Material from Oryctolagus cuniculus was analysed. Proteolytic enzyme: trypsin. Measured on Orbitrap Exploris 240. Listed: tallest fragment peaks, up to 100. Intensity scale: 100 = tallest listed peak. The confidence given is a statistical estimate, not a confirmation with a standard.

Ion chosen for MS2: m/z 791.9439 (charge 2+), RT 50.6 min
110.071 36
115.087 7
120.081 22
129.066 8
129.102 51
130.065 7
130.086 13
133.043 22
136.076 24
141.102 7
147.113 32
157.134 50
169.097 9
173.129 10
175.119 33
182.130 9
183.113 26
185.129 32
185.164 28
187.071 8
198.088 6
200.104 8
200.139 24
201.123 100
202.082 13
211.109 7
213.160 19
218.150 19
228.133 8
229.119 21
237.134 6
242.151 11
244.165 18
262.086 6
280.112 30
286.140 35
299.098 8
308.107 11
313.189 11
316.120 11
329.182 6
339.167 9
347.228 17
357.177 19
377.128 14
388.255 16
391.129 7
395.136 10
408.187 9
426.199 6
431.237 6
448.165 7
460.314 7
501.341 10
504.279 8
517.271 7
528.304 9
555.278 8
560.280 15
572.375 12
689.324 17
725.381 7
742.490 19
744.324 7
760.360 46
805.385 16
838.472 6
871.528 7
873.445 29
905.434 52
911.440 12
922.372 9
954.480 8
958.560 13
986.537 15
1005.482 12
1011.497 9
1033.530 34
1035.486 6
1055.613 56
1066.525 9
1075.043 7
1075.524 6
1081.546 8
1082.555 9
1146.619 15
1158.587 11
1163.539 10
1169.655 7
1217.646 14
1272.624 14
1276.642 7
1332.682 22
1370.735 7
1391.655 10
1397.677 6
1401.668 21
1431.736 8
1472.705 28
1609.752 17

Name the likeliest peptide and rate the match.
VLSNNPSEGLALGIAK
Certainty: almost certain
Alternative assignments: none

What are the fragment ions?
y1-H2O (129.102); y1-NH3 (130.086); y1 (147.113); a2 (185.164); y2-H2O (200.139); y2-NH3 (201.123); b2 (213.160); y2 (218.150); int GLA (242.151); y4 (388.255); y5 (501.341); y11 2+ (528.304); int PSEGLA (555.278); y6 (572.375); y8 (742.490); y9 (871.528); y10 (958.560); y11 (1055.613); b11 (1082.555); y12 (1169.655); y14 (1370.735)

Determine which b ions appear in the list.
b2 and b11.

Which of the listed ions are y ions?
y1, y2, y4, y5, y6, y8, y9, y10, y11, y12 and y14.